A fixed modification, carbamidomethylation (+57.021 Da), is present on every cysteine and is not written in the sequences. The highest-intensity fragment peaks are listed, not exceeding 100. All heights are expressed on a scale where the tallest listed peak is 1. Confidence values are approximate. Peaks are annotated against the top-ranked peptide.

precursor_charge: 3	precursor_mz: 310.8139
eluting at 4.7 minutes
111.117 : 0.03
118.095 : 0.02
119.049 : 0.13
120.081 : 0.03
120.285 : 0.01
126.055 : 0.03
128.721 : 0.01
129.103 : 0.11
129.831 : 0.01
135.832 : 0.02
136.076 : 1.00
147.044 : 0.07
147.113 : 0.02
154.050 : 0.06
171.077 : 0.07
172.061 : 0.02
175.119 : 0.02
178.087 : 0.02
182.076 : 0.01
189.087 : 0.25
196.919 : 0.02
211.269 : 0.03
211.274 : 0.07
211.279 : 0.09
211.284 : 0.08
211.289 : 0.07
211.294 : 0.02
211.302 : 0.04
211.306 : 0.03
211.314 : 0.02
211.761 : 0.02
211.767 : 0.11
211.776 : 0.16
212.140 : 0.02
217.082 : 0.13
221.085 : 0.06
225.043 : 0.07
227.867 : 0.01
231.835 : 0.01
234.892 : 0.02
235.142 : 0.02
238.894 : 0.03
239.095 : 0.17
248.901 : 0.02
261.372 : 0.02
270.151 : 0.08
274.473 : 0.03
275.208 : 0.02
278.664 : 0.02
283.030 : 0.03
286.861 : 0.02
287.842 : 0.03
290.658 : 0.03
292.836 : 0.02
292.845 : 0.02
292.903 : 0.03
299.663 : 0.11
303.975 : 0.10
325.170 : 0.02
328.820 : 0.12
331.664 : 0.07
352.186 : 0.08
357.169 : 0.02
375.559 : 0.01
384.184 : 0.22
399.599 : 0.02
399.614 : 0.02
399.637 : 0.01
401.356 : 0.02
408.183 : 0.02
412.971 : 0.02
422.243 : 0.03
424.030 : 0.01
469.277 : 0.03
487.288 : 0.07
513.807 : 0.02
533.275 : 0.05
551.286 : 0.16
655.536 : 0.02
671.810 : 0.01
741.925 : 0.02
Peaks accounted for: y1-18 (129.103) | immonium Y (136.076) | y1 (147.113) | y2 (275.208) | y5-18(2+) (331.664) | y6-64(2+) (352.186) | y6(2+) (384.184) | y3 (422.243) | y4-64 (487.288) | y4-18 (533.275) | y4 (551.286)
Top hit: YSEEM[Oxidation]KK - 0.98
Modifications: oxidation on M5 | Calculated mass: 929.4164 Da | Precursor error: +3.7 ppm | Bond coverage: 5 of 6 | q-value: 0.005 | Protein: Transcriptional activator protein Pur-alpha (Pura, P42669) | Taxon: Mus musculus | Measured neutral mass: 929.420 Da | Residues the ladder does not order: S2-E3

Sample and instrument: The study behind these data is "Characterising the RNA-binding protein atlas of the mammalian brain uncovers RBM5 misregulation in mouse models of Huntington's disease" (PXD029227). Sample organism: Mus musculus. Sample conditions: material: brain hemisphere dissociated cells; genotype: wild type (R6/2 littermate); treatment: UV cross-linked (254 nm); extract: oligo(dT) pull-down of RNA-bound peptides; method: Q Exactive HF, C18 nanoLC, DDA. Cleavage enzyme: trypsin. Precursor fragmentation: HCD.